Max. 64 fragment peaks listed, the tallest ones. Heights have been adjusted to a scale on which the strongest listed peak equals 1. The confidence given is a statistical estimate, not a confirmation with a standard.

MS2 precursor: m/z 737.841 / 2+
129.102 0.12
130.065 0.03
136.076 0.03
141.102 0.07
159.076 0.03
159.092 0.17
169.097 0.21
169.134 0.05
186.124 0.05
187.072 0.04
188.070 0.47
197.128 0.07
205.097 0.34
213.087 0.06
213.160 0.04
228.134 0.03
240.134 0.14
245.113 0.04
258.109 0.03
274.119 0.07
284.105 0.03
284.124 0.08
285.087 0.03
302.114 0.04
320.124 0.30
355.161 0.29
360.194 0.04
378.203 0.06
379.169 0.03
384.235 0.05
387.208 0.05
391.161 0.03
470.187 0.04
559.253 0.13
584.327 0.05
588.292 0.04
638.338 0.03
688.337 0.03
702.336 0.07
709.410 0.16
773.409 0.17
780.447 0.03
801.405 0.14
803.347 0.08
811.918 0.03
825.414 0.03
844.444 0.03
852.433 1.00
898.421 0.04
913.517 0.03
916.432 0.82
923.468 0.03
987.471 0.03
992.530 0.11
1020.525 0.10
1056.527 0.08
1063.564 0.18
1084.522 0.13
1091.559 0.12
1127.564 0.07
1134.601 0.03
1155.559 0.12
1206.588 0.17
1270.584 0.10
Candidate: INRGM(ox)NVDPAADW
Reliability: near certain, 99%
Formula: C62H95N19O21S
Bonds covered: 9 of 12
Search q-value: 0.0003
Protein match: 26S rRNA (cytosine-C(5))-methyltransferase nsun-1 (nsun-1, Q9TYV5)
Position in protein: 250-262
Protein's organism: Caenorhabditis elegans
Order taken from the database: I1-N2, G4-M5, P9-A10
Fragment assignments: {"205.097": "y1", "320.124": "y2", "391.161": "y3", "559.253": "y5", "228.134": "b2", "384.235": "b3", "588.292": "b5", "702.336": "b6", "801.405": "b7", "916.432": "b8", "1084.522": "b10", "1155.559": "b11", "1270.584": "b12", "302.114": "y2-H2O", "638.338": "b6-CH4SO", "852.433": "b8-CH4SO", "898.421": "b8-H2O", "1020.525": "b10-CH4SO", "1091.559": "b11-CH4SO", "1206.588": "b12-CH4SO", "773.409": "a7", "1056.527": "a10", "1127.564": "a11", "240.134": "int(PAA)", "258.109": "int(AAD)", "284.124": "int(DPA)", "355.161": "int(DPAA)", "159.092": "W immonium"}

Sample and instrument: Sampled organism(s): Caenorhabditis elegans. Sample conditions: strain: syp-4::ha(ie29); gfp::cosa-1(meIs8); genotype: HA-tagged SYP-4, GFP-tagged COSA-1; material: meiotic nuclei from germline; time: young adult (48 hours after L1); medium: peptone-enriched nematode growth medium with E. coli OP50; treatment: bait: anti-HA antibody (SYP-4::HA); extract: anti-HA immunoprecipitation, in-gel digestion. enzyme=chymotrypsin.